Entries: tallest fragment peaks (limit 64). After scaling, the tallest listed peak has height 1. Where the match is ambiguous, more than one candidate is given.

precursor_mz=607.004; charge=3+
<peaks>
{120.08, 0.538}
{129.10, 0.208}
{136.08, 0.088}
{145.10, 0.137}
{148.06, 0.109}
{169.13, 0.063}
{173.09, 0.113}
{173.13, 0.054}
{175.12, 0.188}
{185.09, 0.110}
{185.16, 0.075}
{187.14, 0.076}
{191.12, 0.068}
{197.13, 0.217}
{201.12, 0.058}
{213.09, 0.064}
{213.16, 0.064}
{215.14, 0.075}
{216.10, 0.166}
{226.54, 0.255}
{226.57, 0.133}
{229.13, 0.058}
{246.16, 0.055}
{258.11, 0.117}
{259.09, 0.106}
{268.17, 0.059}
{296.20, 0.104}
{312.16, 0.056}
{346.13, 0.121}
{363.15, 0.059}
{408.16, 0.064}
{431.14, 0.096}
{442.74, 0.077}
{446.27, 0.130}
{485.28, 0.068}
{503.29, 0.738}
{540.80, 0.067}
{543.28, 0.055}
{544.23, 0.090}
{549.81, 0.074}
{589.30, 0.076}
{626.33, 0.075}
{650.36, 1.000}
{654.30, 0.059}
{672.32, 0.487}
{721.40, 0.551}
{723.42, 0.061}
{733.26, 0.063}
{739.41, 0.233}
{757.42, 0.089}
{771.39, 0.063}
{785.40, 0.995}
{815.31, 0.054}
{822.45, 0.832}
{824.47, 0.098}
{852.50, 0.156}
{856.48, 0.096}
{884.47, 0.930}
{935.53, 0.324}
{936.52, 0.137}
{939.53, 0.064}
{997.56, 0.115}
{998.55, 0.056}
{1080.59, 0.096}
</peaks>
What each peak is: 120.08 = imm F; 145.10 = internal-TA-CO; 173.09 = internal-TA; 173.13 = internal-TV-CO; 175.12 = y1; 185.16 = internal-IV-CO; 187.14 = internal-IT-CO; 197.13 = internal-IT-H2O; 201.12 = internal-TV; 213.16 = internal-IV; 215.14 = internal-IT; 229.13 = y2-NH3; 246.16 = y2; 431.14 = internal-DDAE; 442.74 = b8++; 446.27 = y4; 485.28 = y5-H2O; 503.29 = y5; 540.80 = b10-H2O++; 543.28 = b5; 549.81 = b10++; 650.36 = y6; 672.32 = b6; 721.40 = y7; 785.40 = b7; 822.45 = y8; 856.48 = a8; 884.47 = b8; 935.53 = y9; 997.56 = b9; 1080.59 = b10-H2O
Candidate: KLDDAEIVITAFGTVAR - firm
Mods: none
Formula: C81H135N21O26
Calculated monoisotopic mass: 1817.9887 Da
From protein: 3-methyl-2-oxobutanoate dehydrogenase subunit VorB (CBS1_01015, A0ABX5QPV0)
Residues: 245-261
Taxon: Fervidobacterium changbaicum
Precursor neutral mass: 1817.990 Da
Cleavage: one end was not made by the enzyme
Order taken from the database: K1-A5, T14-V15

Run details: The sample material stems from Fervidobacterium changbaicum. Bead-beating protein extraction, short SDS-PAGE migration, single band excision, cysteine alkylation, trypsin digestion; Exploris 480 data-dependent acquisition, label-free spectral counting. Experimental condition: strain: CBS-1; genome: CP026721. Digestion of the proteins employed trypsin. Acquired on Orbitrap Exploris 480.